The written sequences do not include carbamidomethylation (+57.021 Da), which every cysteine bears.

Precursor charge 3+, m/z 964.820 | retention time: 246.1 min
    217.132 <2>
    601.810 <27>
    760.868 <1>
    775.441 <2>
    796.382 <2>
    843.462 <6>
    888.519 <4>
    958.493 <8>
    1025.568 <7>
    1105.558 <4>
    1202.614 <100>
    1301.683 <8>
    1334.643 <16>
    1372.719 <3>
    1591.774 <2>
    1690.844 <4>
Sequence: AFLKDSIIEDSDWAVPFDQLNEALR
How sure: 0.90
Mods: none | Molecular formula: C131H198N32O42 | Bond coverage: 9 of 24 | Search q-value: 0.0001 | From protein: DUF2789 domain-containing protein (PP_5432, A0A140FVX8) | Taxon: Pseudomonas putida | Measured neutral mass: 2891.438 Da | Order taken from the database: A1-I7, E9-D12, Q19-R25
Fragment matches: {"y7": 843.462, "y8": 958.493, "y9": 1105.558, "y10": 1202.614, "y10 2+": 601.810, "y11": 1301.683, "y12": 1372.719, "b7": 775.441, "b8": 888.519, "b12": 1334.643, "b13 2+": 760.868, "b14": 1591.774, "b14 2+": 796.382, "b15": 1690.844}

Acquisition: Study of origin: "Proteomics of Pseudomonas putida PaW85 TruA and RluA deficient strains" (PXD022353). Sampled organism(s): Pseudomonas putida KT2440. The sample: strain: PaW85 (KT2440 isogenic); material: whole cells; genotype: truA deletion; medium: M9 glucose + casamino acids; time: mid-log phase. Peptides were produced with trypsin as the protease. What were the spectra measured on? LTQ Orbitrap XL.